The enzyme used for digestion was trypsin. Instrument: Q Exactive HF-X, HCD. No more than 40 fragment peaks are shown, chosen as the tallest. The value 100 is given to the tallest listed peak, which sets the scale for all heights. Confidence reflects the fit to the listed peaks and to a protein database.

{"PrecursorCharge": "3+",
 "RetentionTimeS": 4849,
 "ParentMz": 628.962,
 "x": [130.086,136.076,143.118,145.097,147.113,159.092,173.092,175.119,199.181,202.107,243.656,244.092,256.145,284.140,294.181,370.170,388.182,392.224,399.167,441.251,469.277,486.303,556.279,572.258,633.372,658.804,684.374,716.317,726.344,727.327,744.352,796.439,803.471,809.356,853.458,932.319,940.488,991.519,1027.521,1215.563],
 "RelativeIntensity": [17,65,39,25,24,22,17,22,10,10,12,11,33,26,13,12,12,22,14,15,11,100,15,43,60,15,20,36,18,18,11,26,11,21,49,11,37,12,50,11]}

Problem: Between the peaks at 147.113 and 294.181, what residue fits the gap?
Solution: That is a gap of 147.068, so it matches phenylalanine (F) (residue mass 147.068).

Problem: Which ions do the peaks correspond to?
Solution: 130.086 (y1-NH3) | 143.118 (a2) | 147.113 (y1) | 159.092 (imm W) | 294.181 (y2) | 392.224 (y6(2+)) | 399.167 (internal PWD) | 441.251 (y3) | 556.279 (y4) | 572.258 (y14(3+)) | 658.804 (y11(2+)) | 684.374 (y5) | 716.317 (y12(2+)) | 809.356 (y13(2+)) | 1215.563 (y10)

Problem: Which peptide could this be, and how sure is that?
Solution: GLPWDTSDDDVKDFFK, 0.99
Probable co-eluting peptide: TANTIGDALSSGYFPTLR/3 at m/z 628.65, with 173.092 (b2) | 175.119 (y1) | 388.182 (b4) | 486.303 (y4) | 633.372 (y5) | 744.352 (b8) | 796.439 (y6) | 853.458 (y7) | 940.488 (y8) | 1027.521 (y9)